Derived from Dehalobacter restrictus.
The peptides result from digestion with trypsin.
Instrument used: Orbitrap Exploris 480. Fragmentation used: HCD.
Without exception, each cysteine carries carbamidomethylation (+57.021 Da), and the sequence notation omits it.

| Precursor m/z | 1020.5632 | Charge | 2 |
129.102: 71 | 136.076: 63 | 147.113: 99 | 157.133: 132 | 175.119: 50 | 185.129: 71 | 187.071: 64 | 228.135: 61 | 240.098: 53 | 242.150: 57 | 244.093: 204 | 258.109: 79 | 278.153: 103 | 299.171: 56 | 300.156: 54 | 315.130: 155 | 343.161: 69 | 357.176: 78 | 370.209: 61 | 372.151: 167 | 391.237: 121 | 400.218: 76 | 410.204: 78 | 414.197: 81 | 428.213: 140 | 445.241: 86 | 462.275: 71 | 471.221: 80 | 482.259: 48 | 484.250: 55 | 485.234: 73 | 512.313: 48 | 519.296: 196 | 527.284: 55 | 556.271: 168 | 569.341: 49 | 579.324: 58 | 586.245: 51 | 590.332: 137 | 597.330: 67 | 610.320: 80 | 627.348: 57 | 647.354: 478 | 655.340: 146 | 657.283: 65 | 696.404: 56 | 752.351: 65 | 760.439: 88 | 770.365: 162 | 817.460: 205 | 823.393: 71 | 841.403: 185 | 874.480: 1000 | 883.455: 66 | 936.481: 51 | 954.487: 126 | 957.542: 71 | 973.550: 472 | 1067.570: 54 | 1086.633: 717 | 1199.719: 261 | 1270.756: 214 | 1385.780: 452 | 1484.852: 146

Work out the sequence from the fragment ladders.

Taking the precursor at m/z 1020.5632 with its charge of 2+, we get a neutral mass of 2039.112 Da.

y ladder as read from the C-terminus, with water plus a proton (19.018) as the base:
y1 147.113: +128.095 = K
y2 278.153: +131.040 = M
y3 391.237: +113.084 = L/I
y4 462.275: +71.038 = A
y5 519.296: +57.021 = G
y6 590.332: +71.036 = A
y7 647.354: +57.022 = G
y8 760.439: +113.085 = L/I
y9 817.460: +57.021 = G
y10 874.480: +57.020 = G
y11 973.550: +99.070 = V
y12 1086.633: +113.083 = L/I
y13 1199.719: +113.086 = L/I
y14 1270.756: +71.037 = A
y15 1385.780: +115.024 = D
y16 1484.852: +99.072 = V
Whole peptide (MH+) minus the last y ion: 555.27 = residues not identified by this step

b series read N-terminus first; origin at a proton (1.007):
b2 185.129: +184.122 = a gap (could be A + L/I, in either order)
b3 242.150: +57.021 = G
b4 299.171: +57.021 = G
b5 428.213: +129.042 = E
b6 556.271: +128.058 = Q
b7 655.340: +99.069 = V
b8 770.365: +115.025 = D
b9 841.403: +71.038 = A
b10 954.487: +113.084 = L/I
b11 1067.570: +113.083 = L/I

Partial sequence: [184.122 Da]GGEQVDALLVGGLGAGALMK. Mass does not tell L from I, so L stands for either.

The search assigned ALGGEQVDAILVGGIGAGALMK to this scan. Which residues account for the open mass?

AL accounts for the 184.122 gap (calc. 184.121).
The peptide's calculated mass is 2039.109 Da.

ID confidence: almost certain, 99%
Peak identities: 129.10 (y1-H2O), 147.11 (y1), 157.13 (a2), 185.13 (b2), 187.07 (int. GE), 228.14 (int. QV), 240.10 (int. EQ-H2O), 242.15 (b3), 244.09 (int. GGE), 258.11 (int. EQ), 278.15 (y2), 299.17 (b4), 300.16 (int. DAI), 315.13 (int. GEQ), 343.16 (int. QVD), 357.18 (int. EQV), 372.15 (int. GGEQ), 391.24 (y3), 400.22 (a5), 410.20 (b5-H2O), 414.20 (int. GEQV), 428.21 (b5), 462.28 (y4), 519.30 (y5), 556.27 (b6), 590.33 (y6), 627.35 (a7), 647.35 (y7), 655.34 (b7), 752.35 (b8-H2O), 760.44 (y8), 770.37 (b8), 817.46 (y9), 823.39 (b9-H2O), 841.40 (b9), 874.48 (y10), 936.48 (b10-H2O), 954.49 (b10), 973.55 (y11), 1067.57 (b11), 1086.63 (y12), 1199.72 (y13), 1270.76 (y14), 1385.78 (y15), 1484.85 (y16)